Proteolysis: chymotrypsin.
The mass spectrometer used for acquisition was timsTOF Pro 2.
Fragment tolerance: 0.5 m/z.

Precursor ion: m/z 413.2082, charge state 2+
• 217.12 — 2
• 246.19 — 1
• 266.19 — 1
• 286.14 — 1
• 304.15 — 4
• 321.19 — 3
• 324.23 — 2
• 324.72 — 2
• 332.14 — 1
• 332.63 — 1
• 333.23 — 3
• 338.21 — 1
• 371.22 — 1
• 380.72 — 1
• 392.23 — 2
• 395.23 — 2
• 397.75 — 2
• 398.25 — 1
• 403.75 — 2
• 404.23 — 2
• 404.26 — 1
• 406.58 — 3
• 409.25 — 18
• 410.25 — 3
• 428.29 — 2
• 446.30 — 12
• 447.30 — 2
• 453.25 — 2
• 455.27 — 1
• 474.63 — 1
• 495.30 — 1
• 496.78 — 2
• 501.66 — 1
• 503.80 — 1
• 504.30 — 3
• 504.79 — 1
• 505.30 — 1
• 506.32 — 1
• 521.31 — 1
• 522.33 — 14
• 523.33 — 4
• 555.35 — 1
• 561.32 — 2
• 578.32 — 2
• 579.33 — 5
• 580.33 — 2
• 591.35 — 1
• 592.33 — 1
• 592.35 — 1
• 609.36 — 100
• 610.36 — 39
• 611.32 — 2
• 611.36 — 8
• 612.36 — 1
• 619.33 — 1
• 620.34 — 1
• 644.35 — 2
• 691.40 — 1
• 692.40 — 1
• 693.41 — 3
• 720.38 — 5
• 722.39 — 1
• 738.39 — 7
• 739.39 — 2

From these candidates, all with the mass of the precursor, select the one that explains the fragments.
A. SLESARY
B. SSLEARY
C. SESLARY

Candidate C: SESLARY.

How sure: 99%
Marked peaks: y3 at 409.25, y4 at 522.33, y5 at 609.36, y6 at 738.39, b3 at 304.15, y2-NH3 at 321.19, y4-H2O at 504.30, y6-H2O at 720.38, prec-H2O++ at 404.23, y3 isotope at 410.25, y4 isotope at 523.33, y5 isotope at 610.36, y6 isotope at 739.39